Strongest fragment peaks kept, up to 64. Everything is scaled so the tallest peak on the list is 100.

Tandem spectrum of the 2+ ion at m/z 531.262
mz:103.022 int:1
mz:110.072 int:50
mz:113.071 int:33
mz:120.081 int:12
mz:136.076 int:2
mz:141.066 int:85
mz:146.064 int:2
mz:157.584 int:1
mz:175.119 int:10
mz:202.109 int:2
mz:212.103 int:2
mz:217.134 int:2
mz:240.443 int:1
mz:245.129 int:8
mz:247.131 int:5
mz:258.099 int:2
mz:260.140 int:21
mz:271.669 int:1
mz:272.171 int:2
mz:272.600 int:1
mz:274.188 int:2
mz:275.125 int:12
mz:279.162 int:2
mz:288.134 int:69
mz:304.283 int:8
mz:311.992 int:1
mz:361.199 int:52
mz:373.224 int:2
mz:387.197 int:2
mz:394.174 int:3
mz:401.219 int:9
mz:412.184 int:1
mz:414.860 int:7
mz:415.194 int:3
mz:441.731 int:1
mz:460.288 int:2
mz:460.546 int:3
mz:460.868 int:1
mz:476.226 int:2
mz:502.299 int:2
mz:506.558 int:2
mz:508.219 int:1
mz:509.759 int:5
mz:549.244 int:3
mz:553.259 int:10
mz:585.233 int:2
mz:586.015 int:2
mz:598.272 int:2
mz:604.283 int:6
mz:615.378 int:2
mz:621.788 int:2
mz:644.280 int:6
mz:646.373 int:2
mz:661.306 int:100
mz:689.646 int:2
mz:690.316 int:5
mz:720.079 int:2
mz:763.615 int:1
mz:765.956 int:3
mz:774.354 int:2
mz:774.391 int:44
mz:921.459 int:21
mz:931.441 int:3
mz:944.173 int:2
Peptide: (+43.01)-PFLGQDWR
ID confidence: 99%
Chemical formula: C49H68N14O13
Calculated mass: 1060.5090 Da
Bonds covered: 7 of 7
Order taken from the database: none
Annotation: 113.071 is a1, 120.081 is imm(F), 141.066 is b1, 175.119 is y1, 260.140 is a2, 288.134 is b2, 361.199 is y2, 373.224 is a3, 401.219 is b3, 476.226 is y3, 604.283 is y4, 644.280 is y5-NH3, 661.306 is y5, 774.391 is y6, 921.459 is y7

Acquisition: The sample is from Homo sapiens. Proteins were digested with trypsin. Fragmented by HCD.